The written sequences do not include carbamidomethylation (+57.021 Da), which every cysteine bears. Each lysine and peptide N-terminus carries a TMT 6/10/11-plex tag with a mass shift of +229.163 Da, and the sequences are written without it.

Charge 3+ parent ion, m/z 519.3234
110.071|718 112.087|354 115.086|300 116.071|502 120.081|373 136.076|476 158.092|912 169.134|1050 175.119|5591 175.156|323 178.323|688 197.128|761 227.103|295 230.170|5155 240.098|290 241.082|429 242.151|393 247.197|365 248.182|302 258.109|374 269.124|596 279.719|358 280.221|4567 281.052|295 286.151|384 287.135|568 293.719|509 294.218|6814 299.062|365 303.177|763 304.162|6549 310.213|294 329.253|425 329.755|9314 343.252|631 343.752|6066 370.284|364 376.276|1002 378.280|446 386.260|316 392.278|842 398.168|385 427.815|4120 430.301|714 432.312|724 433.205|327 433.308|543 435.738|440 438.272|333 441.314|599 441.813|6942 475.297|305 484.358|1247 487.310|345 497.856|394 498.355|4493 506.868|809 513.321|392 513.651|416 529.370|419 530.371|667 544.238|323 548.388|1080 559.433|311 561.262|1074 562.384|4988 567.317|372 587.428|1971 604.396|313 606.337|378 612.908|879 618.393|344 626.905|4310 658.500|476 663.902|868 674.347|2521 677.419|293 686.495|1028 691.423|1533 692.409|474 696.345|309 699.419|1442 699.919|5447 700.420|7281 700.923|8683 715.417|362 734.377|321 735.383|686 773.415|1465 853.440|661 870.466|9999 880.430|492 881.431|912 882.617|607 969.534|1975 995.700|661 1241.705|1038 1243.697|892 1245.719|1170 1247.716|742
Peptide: KVPVIQEER (confidence 99%)
Modifications: only the fixed ones
Chemical formula: C64[13C]8H124N16[15N]2O19
Theoretical neutral mass: 1554.9499 Da
Precursor mass error: -1.0 ppm
Share of listed intensity explained: 55%
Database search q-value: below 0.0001
Protein match: Non-structural maintenance of chromosomes element 4 homolog A (NSMCE4A, Q9NXX6)
Annotated peaks: immonium R-NH3 (112.087), y1-NH3 (158.092), internal-VP-CO (169.134), y1 (175.119), internal-VP (197.128), cleaved tag (230.170), internal-QE-H2O (240.098), internal-IQ (242.151), internal-QE (258.109), y2-H2O (286.151), y2-NH3 (287.135), b1^2 (294.218), y2 (304.162), internal-PVI (310.213), b2^2 (343.752), b3^2 (392.278), y3 (433.205), y7^2 (435.738), internal-PVIQ (438.272), b4^2 (441.813), b5^2 (498.355), prec-H2O^3 (513.321), prec-NH3^3 (513.651), y4-NH3 (544.238), a1 (559.433), y4 (561.262), b6^2 (562.384), internal-PVIQE (567.317), b1 (587.428), b7-NH3^2 (618.393), b7^2 (626.905), a2 (658.500), y5 (674.347), b2 (686.495), b8^2 (691.423), y6 (773.415), y7-NH3 (853.440), y7 (870.466), b4 (882.617), y8 (969.534), b5 (995.700)

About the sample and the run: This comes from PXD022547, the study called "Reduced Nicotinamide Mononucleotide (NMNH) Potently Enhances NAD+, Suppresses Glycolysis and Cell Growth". The material is from Homo sapiens. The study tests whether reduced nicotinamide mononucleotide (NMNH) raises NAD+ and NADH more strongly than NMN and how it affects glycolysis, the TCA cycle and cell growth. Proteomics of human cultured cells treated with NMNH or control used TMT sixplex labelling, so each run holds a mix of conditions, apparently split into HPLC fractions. Sample details: material: cultured cells. The peptides come from proteins digested with trypsin. Recorded with HCD fragmentation (instrument: Orbitrap Fusion Lumos).